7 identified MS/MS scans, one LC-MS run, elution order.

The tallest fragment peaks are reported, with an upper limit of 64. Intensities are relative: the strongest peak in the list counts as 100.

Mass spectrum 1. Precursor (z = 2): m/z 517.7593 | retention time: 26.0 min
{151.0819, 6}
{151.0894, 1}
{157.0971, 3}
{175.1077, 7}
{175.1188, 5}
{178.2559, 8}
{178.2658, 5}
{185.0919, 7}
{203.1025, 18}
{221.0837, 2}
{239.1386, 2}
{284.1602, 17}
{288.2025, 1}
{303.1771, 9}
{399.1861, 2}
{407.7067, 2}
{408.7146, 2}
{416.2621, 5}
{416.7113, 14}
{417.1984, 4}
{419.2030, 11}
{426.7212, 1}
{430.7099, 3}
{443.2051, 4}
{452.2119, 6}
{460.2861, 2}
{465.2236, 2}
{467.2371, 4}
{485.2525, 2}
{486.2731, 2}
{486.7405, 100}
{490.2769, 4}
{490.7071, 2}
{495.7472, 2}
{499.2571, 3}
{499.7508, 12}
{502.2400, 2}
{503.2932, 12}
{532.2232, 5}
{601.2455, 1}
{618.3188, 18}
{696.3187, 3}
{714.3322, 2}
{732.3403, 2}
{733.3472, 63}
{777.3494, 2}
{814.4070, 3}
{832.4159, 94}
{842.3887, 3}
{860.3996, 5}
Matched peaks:
175.1188  y1 +R
303.1771  y2 +Q
416.2621  y3 +I
503.2932  y4 +S
618.3188  y5 +D
733.3472  y6 +D
832.4159  y7 +V
416.7113  y7^2+
467.2371  y8^2+ +T
203.1025  b2 +TT
417.1984  b4 +VD
532.2232  b5 +D
732.3403  b7 +SI
860.3996  b8 +Q
814.4070  y7-H2O
407.7067  y7-H2O^2+
185.0919  b2-H2O
284.1602  b3-H2O
399.1861  b4-H2O
601.2455  b6-H2O
714.3322  b7-H2O
842.3887  b8-H2O
175.1077  a2
Sequence: TTVDDSIQR 0.99

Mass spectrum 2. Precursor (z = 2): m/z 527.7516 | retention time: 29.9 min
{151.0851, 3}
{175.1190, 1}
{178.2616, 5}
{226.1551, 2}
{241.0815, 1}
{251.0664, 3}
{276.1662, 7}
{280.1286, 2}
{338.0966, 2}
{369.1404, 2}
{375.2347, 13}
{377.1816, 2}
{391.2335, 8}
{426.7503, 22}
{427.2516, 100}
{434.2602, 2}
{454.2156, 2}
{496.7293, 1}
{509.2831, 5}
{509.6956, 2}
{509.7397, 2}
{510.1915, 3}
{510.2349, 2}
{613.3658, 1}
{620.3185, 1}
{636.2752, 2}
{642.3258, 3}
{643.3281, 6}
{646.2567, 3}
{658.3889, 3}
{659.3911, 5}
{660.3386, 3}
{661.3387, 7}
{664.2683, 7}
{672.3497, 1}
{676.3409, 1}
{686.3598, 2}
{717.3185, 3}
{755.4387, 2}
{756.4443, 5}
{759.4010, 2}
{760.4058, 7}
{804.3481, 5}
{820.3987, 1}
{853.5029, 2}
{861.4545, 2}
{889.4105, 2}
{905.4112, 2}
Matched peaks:
391.2335  y3 +PKF
686.3598  y6 +GTH
241.0815  b2 +[-17.0265]-QE
369.1404  b3 +Q
664.2683  b6 +GTH
889.4105  b8 +PK
646.2567  b6-H2O
636.2752  a6
Sequence: [-17.0265]-QEQGTHPKF 0.90

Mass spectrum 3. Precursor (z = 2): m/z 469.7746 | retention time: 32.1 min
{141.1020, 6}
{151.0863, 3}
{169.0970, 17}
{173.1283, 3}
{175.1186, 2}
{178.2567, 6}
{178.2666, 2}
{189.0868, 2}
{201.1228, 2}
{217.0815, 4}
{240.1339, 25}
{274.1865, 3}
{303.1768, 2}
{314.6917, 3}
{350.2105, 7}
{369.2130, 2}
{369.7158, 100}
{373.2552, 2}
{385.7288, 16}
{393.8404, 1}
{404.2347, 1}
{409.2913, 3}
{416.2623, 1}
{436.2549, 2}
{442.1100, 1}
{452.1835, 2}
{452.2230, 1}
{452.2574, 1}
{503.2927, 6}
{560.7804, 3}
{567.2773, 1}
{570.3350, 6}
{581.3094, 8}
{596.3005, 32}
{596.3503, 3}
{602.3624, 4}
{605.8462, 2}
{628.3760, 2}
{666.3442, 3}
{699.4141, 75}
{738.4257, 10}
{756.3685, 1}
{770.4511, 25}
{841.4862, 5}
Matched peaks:
175.1186  y1 +R
303.1768  y2 +Q
416.2623  y3 +I
503.2927  y4 +S
602.3624  y5 +V
699.4141  y6 +P
350.2105  y6^2+
770.4511  y7 +A
385.7288  y7^2+
841.4862  y8 +A
169.0970  b2 +PA
240.1339  b3 +A
436.2549  b5 +PV
151.0863  b2-H2O
141.1020  a2
173.1283  SI-CO internal
201.1228  SI internal
Sequence: PAAPVSIQR 0.99

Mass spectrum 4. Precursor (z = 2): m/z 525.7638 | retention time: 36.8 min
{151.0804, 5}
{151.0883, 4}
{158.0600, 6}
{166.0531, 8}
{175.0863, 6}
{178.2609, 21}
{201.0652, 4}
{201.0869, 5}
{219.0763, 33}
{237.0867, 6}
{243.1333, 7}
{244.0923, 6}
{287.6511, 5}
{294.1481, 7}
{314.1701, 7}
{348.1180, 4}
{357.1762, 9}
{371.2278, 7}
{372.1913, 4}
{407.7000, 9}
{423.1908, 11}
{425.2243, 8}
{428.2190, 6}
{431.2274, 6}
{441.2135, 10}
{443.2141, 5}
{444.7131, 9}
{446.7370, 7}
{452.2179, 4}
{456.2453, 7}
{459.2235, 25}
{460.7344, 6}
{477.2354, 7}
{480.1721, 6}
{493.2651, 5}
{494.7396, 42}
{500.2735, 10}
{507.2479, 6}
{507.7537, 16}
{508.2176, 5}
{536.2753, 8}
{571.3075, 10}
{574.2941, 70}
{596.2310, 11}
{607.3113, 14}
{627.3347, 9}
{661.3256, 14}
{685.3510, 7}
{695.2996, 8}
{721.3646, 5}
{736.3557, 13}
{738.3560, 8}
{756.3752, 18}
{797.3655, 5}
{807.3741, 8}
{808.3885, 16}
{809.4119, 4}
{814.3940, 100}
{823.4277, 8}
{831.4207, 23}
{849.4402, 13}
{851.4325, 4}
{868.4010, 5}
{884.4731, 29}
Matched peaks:
287.6511  y6^2+
661.3256  y7 +S
808.3885  y8 +F
243.1333  b2 +EL
477.2354  b4 +FS
574.2941  b5 +P
372.1913  b3-H2O
459.2235  b4-H2O
Sequence: ELFSPGGSTR 0.90

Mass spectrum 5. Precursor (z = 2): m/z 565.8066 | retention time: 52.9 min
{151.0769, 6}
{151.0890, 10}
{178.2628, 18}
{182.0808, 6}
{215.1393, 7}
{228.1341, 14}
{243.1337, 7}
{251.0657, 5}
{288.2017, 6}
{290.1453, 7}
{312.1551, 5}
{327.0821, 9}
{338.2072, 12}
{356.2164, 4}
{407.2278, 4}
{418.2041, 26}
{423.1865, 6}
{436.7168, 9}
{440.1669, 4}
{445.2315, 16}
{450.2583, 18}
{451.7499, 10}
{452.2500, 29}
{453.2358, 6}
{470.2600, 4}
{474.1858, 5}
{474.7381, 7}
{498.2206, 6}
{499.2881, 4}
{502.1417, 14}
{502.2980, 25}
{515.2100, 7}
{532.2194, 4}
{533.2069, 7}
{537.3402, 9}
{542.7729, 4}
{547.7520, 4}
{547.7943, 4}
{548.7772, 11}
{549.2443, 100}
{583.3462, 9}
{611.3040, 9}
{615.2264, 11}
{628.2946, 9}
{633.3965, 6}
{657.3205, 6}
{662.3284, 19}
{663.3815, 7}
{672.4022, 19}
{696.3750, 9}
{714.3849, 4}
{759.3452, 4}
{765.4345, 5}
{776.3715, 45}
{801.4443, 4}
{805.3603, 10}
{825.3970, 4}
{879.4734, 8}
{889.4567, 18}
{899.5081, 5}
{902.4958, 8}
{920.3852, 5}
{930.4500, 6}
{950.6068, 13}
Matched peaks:
288.2017  y2 +LR
502.2980  y4 +DV
672.4022  y6 +GL
801.4443  y7 +E
902.4958  y8 +T
451.7499  y8^2+
312.1551  b3-H2O
498.2206  b5-H2O
611.3040  b6-H2O
825.3970  b8-H2O
Sequence: EVTEGLDVLR 0.90
Probable co-eluting peptide: EIINIMQDR, charge 2, m/z 566.30; its peaks: b2 243.1337, y2 290.1453, b3 356.2164, y3 418.2041, b4 470.2600, y4 549.2443, b5 583.3462, y5 662.3284, b6 714.3849, y6 776.3715, y7 889.4567

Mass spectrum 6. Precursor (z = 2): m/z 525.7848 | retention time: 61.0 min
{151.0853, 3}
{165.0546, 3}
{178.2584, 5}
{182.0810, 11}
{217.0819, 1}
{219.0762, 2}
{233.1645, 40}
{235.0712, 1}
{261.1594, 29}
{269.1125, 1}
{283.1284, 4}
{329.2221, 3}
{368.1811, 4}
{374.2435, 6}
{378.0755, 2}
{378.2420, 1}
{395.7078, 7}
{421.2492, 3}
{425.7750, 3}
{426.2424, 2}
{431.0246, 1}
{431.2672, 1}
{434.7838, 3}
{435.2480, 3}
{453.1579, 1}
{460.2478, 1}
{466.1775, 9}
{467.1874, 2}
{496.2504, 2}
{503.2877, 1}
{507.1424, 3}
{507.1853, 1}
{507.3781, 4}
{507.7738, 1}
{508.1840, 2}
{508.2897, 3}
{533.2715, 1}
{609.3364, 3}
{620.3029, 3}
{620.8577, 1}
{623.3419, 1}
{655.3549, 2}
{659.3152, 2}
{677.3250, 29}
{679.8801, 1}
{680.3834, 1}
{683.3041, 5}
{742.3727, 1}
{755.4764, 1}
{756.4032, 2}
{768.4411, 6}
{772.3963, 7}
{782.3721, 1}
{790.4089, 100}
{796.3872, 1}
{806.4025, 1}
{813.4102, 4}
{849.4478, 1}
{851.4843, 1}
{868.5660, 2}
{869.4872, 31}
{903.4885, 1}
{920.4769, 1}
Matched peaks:
182.0810  y1 +Y
283.1284  y2 +T
533.2715  y4 +HL
620.3029  y5 +S
677.3250  y6 +G
790.4089  y7 +L
395.7078  y7^2+
903.4885  y8 +I
261.1594  b2 +FI
374.2435  b3 +L
431.2672  b4 +G
655.3549  b6 +SH
768.4411  b7 +L
869.4872  b8 +T
435.2480  b8^2+
659.3152  y6-H2O
772.3963  y7-H2O
851.4843  b8-H2O
426.2424  b8-H2O^2+
233.1645  a2
Sequence: FILGSHLTY 0.99

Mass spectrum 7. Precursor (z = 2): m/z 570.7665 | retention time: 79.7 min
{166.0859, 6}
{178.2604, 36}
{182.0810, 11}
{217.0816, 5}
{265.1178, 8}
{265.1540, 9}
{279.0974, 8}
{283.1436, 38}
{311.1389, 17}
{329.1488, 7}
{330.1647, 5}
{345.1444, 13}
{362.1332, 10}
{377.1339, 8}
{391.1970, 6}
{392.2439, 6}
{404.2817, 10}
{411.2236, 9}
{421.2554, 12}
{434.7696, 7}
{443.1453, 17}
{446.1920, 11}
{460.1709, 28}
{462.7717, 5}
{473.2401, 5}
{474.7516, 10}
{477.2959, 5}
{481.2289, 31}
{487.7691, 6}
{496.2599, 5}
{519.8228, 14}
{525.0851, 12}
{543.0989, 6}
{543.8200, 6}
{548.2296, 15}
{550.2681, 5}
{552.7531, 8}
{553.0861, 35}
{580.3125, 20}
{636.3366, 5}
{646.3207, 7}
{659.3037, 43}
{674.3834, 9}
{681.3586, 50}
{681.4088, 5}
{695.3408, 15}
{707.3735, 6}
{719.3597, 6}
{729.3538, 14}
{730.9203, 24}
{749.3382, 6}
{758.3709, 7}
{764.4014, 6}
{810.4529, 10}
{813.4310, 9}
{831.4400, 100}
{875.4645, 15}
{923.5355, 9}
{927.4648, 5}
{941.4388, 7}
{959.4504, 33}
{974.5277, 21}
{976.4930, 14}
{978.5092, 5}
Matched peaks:
182.0810  y1 +Y
345.1444  y2 +Y
446.1920  y3 +T
580.3125  b5
695.3408  b6 +D
959.4504  b8 +TY
941.4388  b8-H2O
Sequence: IFTAFDTYY 0.90
Probable co-eluting peptide: SEIELFRVF, charge 2, m/z 570.31; its peaks: y1 166.0859, b2 217.0816, y2 265.1540, b3 330.1647, y3 421.2554, y5 681.4088, b6 719.3597, y6 810.4529, b7 875.4645, y7 923.5355, b8 974.5277

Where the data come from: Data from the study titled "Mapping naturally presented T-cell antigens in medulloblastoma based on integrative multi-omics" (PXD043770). Sample source (organism): Homo sapiens. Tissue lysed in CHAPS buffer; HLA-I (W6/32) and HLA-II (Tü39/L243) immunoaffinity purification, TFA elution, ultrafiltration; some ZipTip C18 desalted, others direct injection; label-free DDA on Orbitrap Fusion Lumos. Experimental condition: material: brain tumor tissue; clinical group: medulloblastoma; extract: HLA class I immunoprecipitation (W6/32). Protease: none. Run on Orbitrap Fusion Lumos, fragmented with CID.